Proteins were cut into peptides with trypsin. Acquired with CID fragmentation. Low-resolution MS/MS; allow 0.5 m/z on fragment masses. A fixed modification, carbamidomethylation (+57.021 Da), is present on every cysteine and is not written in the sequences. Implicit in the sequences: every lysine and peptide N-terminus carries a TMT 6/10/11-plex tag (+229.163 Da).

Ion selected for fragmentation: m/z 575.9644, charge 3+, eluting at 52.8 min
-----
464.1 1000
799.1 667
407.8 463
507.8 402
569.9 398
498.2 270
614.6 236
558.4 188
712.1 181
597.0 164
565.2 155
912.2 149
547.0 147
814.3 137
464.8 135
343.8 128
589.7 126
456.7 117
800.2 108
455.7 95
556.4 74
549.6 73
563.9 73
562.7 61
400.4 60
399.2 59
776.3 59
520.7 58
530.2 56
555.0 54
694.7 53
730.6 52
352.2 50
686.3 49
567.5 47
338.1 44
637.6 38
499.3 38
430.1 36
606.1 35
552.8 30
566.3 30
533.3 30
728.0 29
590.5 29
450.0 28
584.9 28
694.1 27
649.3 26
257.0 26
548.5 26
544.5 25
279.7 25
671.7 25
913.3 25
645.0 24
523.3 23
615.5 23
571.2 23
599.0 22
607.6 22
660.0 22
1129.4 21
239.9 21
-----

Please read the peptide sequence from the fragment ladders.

Given a precursor m/z of 575.9644 and a charge of 3+, the neutral mass equals 1724.871 Da.

With water plus a proton (19.018) as the starting point, the y ladder from the C-terminus reads:
y2 338.1: +319.1 = a gap consistent with R + Y
y3 498.2: +160.1 = C(+57.02)
y4 597.0: +98.8 = V
y5 712.1: +115.1 = D
y6 799.1: +87.0 = S
y7 912.2: +113.1 = L/I
From the end of the y ladder to the whole peptide (MH+): 813.7 = a gap of unknown composition

b series, read from the N-terminus, beginning at a proton (1.007):
b2 430.1: +429.1 = a gap consistent with A + E, or L/I + S, or T + V, after taking off the terminal +229.16
b3 558.4: +128.3 = Q
b4 686.3: +127.9 = Q
b5 814.3: +128.0 = Q
b? 1129.4: +315.1 = a gap consistent with E + W

The steps fix <429.1>QQQLSDVC<319.1>, where a mass stands for residues that they leave open. L stands for leucine or isoleucine, which have the same mass.

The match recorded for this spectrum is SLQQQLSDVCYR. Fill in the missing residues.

[TMT6plex]-SL accounts for the 429.1 gap (calc. 429.279).
YR accounts for the 319.1 gap (calc. 319.164).
Its calculated mass is 1724.872 Da, and the precursor gives 1724.871.

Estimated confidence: 0.99
Interpreted peaks:
338.1 → y2
343.8 → b4++
407.8 → b5++
430.1 → b2
455.7 → b6-H2O++ or b6-NH3++
456.7 → y7++
464.1 → b6++
498.2 → y3
499.3 → y3 isotope
507.8 → b7++
520.7 → y8++
530.2 → a3
558.4 → b3
565.2 → b8++
569.9 → parent-H2O+++
584.9 → y9++
597.0 → y4
614.6 → b9++
686.3 → b4
694.1 → y5-H2O
694.7 → b10++
712.1 → y5
776.3 → b11++
799.1 → y6
800.2 → y6 isotope
814.3 → b5
912.2 → y7
913.3 → y7 isotope
1129.4 → b8